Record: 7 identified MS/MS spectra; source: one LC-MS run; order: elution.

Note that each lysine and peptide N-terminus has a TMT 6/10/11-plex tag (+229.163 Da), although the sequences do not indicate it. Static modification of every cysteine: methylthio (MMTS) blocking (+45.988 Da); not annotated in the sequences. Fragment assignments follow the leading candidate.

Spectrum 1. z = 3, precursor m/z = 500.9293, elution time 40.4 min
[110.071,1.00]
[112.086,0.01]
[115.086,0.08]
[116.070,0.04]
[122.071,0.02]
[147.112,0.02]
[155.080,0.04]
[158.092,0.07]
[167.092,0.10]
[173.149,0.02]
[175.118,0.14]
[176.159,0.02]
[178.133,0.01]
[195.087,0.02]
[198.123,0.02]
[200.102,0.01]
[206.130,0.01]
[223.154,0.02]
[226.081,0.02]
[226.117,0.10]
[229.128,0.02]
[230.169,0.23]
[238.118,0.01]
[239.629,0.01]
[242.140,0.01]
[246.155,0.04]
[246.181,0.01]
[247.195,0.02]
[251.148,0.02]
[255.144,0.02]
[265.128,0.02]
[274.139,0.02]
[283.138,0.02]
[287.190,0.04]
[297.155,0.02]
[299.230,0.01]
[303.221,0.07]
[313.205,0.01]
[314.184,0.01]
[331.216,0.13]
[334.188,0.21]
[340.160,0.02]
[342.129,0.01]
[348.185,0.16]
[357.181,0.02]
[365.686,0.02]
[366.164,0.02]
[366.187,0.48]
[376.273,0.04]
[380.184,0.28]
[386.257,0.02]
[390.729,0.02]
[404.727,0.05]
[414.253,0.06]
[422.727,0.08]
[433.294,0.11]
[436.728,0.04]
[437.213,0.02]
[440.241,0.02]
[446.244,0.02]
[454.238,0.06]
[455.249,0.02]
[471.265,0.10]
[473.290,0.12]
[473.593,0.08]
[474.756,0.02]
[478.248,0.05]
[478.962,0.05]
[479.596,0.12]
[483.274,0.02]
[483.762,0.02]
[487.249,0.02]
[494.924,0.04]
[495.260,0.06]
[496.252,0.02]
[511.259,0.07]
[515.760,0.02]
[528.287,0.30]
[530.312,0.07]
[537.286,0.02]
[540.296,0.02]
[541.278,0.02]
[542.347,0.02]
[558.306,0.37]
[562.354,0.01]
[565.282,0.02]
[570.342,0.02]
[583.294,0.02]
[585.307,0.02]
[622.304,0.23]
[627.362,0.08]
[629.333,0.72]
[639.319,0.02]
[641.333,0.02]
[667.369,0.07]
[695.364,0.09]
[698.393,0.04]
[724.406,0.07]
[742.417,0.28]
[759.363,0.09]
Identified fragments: imm H = 110.071 | imm R-NH3 = 112.086 | int GP = 155.080 | y1-NH3 = 158.092 | int GH-CO = 167.092 | y1 = 175.118 | int GH = 195.087 | int PQ-CO = 198.123 | int QA = 200.102 | int HL-CO = 223.154 | int PQ = 226.117 | y2-NH3 = 229.128 | whole tag = 230.169 | y2 = 246.155 | int HL = 251.148 | int GPQ = 283.138 | int PQA = 297.155 | a1 = 303.221 | b1 = 331.216 | b5²⁺ = 380.184 | b2-CH4SO = 414.253 | b6²⁺ = 436.728 | y8²⁺ = 440.241 | y4-NH3 = 454.238 | y4 = 471.265 | b2 = 478.248 | precursor-CH4SO³⁺ = 479.596 | b7²⁺ = 487.249 | precursor-H2O³⁺ = 494.924 | precursor-H2O³⁺ 13C = 495.260 | y5-NH3 = 511.259 | b8²⁺ = 515.760 | y5 = 528.287 | a3 = 537.286 | b4-CH4SO = 558.306 | b3 = 565.282 | b4 = 622.304 | y6 = 629.333 | b5-CH4SO = 695.364 | y7-H2O = 724.406 | y7 = 742.417 | b5 = 759.363
Ranking:
1. TM(ox)SGHLTGPQAR, probability 0.99
PTMs: oxidation on M2
Explained intensity: 68%
Order not fixed by the main ion series: P9-Q10

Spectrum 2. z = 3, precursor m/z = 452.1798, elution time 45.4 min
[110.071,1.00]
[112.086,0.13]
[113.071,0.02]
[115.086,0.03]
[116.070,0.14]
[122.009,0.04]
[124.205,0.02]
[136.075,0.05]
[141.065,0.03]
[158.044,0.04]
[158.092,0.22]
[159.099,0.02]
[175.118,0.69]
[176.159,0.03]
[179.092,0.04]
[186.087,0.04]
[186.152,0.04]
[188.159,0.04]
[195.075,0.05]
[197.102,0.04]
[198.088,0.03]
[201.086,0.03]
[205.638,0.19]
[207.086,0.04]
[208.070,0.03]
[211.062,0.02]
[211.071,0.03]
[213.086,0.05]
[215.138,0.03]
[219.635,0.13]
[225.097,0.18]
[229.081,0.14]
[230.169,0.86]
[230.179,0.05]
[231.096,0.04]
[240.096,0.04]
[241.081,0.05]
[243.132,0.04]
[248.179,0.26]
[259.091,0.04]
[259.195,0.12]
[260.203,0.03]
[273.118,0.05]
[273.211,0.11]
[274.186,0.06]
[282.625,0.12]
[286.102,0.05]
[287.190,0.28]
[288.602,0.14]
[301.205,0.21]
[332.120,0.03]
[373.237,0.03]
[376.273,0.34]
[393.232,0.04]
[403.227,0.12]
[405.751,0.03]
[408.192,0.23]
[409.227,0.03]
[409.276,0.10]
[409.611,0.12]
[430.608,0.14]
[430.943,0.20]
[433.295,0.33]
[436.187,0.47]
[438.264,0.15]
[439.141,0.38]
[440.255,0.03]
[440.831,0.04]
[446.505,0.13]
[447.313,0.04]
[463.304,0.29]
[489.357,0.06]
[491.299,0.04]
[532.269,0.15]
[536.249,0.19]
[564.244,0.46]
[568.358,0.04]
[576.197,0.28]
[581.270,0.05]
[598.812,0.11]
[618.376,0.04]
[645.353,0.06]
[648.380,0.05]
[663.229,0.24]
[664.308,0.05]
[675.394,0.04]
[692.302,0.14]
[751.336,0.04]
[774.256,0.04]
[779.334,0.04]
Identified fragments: imm H = 110.071 | imm R-NH3 = 112.086 | y1-NH3 = 158.092 | y1 = 175.118 | int SH-CO = 197.102 | int SH-H2O = 207.086 | y3-H2O²⁺ = 211.071 | int SH = 225.097 | whole tag = 230.169 | a1 = 259.195 | y2-NH3 = 273.118 | b1 = 287.190 | y4²⁺ = 288.602 | y5²⁺ = 332.120 | a2 = 408.192 | b2 = 436.187 | y3 = 439.141 | precursor-NH3³⁺ = 446.505 | a3 = 536.249 | b3 = 564.244 | y4 = 576.197 | y5 = 663.229 | a4 = 664.308 | b4 = 692.302 | a5 = 751.336 | y6-NH3 = 774.256 | b5 = 779.334
Ranking:
1. GCQQSHCDR, probability 0.99
PTMs: only the fixed ones
Explained intensity: 56%
Order not fixed by the main ion series: C7-D8

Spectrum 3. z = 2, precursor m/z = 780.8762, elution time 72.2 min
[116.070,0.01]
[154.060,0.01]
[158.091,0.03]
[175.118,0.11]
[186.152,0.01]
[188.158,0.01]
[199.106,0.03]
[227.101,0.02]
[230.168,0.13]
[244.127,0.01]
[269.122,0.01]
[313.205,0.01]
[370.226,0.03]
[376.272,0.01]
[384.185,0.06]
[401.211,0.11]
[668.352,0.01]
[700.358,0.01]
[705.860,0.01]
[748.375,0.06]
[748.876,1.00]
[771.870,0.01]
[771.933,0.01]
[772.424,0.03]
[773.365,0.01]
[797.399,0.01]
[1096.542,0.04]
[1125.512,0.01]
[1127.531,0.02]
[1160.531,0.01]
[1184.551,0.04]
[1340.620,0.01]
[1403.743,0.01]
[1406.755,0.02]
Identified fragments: y1-NH3 = 158.091 | y1 = 175.118 | whole tag = 230.168 | b2-CH4SO = 370.226 | y3-NH3 = 384.185 | y3 = 401.211 | b6-CH4SO = 668.352 | y6 = 700.358 | precursor-CH4SO²⁺ = 748.876 | precursor-H2O²⁺ = 771.870 | b7-CH4SO = 797.399 | b10-CH4SO = 1096.542 | y11 = 1127.531 | b10 = 1160.531 | y12 = 1184.551
Ranking:
1. M(ox)GPSGGEGIEPER, probability 0.90
PTMs: oxidation on M1
Explained intensity: 83%
From protein: LIM and SH3 domain protein 1 (Lasp1, Q99MZ8)
Order not fixed by the main ion series: P3-E7, G8-E10, P11-E12

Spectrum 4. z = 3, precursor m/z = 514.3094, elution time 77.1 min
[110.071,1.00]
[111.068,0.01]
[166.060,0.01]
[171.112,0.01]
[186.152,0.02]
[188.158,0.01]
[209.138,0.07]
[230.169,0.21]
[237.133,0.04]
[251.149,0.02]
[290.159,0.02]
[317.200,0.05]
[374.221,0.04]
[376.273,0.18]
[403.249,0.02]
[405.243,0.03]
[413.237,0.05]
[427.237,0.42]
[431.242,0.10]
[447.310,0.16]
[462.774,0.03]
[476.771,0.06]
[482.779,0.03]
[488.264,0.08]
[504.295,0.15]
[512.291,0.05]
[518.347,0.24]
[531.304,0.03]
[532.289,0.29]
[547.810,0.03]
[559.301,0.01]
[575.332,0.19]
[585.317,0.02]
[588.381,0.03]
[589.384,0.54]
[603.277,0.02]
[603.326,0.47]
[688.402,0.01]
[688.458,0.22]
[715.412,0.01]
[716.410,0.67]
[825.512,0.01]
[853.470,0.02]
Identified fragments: imm H = 110.071 | int VA = 171.112 | int HV-CO = 209.138 | whole tag = 230.169 | int HV = 237.133 | int LH = 251.149 | b1 = 317.200 | b2 = 374.221 | y1 = 376.273 | a3 = 403.249 | b3-H2O = 413.237 | b7²⁺ = 427.237 | b3 = 431.242 | y2 = 447.310 | b8²⁺ = 476.771 | a4 = 504.295 | b9²⁺ = 512.291 | y3 = 518.347 | b4 = 532.289 | b10²⁺ = 547.810 | a5 = 575.332 | b5-H2O = 585.317 | y4 = 589.384 | b5 = 603.326 | y5 = 688.458 | b6 = 716.410 | y6 = 825.512 | b7 = 853.470
Ranking:
1. SGGTALHVAAAK, probability 0.99
PTMs: only the fixed ones
Explained intensity: 94%
Order not fixed by the main ion series: none

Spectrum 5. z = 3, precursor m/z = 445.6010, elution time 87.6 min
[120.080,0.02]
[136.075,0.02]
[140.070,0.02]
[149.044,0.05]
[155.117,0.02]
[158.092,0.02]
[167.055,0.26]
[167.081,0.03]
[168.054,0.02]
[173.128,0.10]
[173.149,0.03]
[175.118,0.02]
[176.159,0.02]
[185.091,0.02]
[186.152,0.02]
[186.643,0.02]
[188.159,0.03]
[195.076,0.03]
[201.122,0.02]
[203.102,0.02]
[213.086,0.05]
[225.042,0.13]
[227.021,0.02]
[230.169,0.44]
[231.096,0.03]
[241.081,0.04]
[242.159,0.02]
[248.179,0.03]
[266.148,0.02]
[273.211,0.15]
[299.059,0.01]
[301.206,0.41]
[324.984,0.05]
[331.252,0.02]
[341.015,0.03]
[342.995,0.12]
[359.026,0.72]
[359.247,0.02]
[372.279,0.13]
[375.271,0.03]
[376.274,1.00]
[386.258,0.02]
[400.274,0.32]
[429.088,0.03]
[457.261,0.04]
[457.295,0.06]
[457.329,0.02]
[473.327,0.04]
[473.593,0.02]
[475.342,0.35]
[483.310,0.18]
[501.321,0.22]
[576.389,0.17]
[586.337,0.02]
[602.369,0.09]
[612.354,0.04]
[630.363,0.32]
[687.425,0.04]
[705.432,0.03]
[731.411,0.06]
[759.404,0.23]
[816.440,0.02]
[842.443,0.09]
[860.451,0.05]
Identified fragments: int VT-CO = 173.128 | int VT = 201.122 | int TE-CO = 203.102 | int TE-H2O = 213.086 | whole tag = 230.169 | int TE = 231.096 | a1 = 273.211 | b1 = 301.206 | y1-NH3 = 359.247 | a2 = 372.279 | y1 = 376.274 | b2 = 400.274 | y2-H2O = 457.329 | a3 = 473.327 | y2 = 475.342 | b3-H2O = 483.310 | b3 = 501.321 | y3 = 576.389 | a4 = 602.369 | b4-H2O = 612.354 | b4 = 630.363 | y4-H2O = 687.425 | y4 = 705.432 | a5 = 731.411 | b5 = 759.404 | b6-H2O = 842.443 | b6 = 860.451
Ranking:
1. AVTEETVK, probability 0.99
PTMs: only the fixed ones
Explained intensity: 69%
Order not fixed by the main ion series: none

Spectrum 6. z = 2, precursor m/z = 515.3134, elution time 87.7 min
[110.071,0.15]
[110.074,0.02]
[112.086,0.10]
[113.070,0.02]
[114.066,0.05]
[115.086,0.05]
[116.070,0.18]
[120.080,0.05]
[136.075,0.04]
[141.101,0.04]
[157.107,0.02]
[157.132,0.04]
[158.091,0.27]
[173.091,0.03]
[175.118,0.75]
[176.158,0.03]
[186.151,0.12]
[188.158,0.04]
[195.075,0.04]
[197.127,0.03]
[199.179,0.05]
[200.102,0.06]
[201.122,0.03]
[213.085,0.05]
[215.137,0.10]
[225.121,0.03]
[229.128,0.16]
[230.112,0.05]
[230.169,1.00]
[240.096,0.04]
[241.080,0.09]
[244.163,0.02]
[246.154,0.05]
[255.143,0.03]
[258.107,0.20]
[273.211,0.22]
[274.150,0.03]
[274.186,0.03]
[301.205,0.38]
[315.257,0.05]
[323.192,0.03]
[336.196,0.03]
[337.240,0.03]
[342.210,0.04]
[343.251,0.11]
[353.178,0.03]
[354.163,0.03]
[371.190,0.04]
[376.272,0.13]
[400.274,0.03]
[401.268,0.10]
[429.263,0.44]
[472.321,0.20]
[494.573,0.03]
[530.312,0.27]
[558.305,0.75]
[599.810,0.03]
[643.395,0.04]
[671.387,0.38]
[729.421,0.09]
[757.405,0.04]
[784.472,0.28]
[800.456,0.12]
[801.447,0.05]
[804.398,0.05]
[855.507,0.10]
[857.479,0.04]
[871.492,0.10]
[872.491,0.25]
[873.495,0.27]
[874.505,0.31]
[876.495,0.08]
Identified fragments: imm R-NH3 = 112.086 | y1-H2O = 157.107 | y1-NH3 = 158.091 | y1 = 175.118 | y2-NH3 = 229.128 | int QE-CO = 230.112 | whole tag = 230.169 | int QE-H2O = 240.096 | y2 = 246.154 | int QE = 258.107 | a1 = 273.211 | b1 = 301.205 | y3-NH3 = 342.210 | int QEI-H2O = 353.178 | int QEI = 371.190 | a2 = 401.268 | b2 = 429.263 | y4 = 472.321 | a3 = 530.312 | b3 = 558.305 | a4 = 643.395 | b4 = 671.387 | y6 = 729.421 | b5 = 784.472 | b6 = 855.507
Ranking:
1. AQEILAR, probability 0.98
PTMs: only the fixed ones
Explained intensity: 65%
Order not fixed by the main ion series: none

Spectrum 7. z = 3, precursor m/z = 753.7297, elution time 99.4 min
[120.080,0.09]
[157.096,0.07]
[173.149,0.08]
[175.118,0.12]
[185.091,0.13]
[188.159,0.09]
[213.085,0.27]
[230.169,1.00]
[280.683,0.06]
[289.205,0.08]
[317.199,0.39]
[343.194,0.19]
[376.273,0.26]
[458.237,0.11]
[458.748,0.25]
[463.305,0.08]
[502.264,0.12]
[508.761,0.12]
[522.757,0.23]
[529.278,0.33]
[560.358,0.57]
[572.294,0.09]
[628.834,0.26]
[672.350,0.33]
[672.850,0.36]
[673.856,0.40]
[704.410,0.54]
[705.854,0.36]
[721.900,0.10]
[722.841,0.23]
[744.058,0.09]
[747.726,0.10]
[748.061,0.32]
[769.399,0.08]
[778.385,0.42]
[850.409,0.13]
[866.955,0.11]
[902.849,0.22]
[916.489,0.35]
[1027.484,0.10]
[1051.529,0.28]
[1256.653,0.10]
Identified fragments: int SP-CO = 157.096 | int SP = 185.091 | int PD = 213.085 | whole tag = 230.169 | y3²⁺ = 280.683 | a1 = 289.205 | b1 = 317.199 | b4²⁺ = 343.194 | y1 = 376.273 | b6²⁺ = 458.237 | y7²⁺ = 458.748 | y2 = 463.305 | y8²⁺ = 502.264 | b7²⁺ = 522.757 | b3 = 529.278 | y3 = 560.358 | b8²⁺ = 572.294 | b9²⁺ = 628.834 | b10²⁺ = 672.350 | b10²⁺ 13C = 672.850 | y5 = 704.410 | precursor-H2O³⁺ = 747.726 | precursor-NH3³⁺ = 748.061 | b5-NH3 = 769.399 | b12²⁺ = 778.385 | b14²⁺ = 850.409 | y7 = 916.489 | b7-NH3 = 1027.484 | b9 = 1256.653
Ranking:
1. SPDRTEEVLSPDGSPSK, probability 0.99
PTMs: only the fixed ones
Explained intensity: 76%
From protein: Gamma-adducin (Add3, Q62847)
Order not fixed by the main ion series: P2-D3, T5-E6, P11-D12, G13-S14

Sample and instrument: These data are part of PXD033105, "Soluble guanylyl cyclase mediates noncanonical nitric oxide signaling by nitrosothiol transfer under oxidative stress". The study covers Mus musculus and Rattus norvegicus. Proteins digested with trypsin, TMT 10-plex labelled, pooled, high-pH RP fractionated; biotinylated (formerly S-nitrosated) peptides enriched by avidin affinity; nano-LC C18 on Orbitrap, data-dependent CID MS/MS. Peptides were produced with trypsin as the protease. Instrument = Q Exactive HF.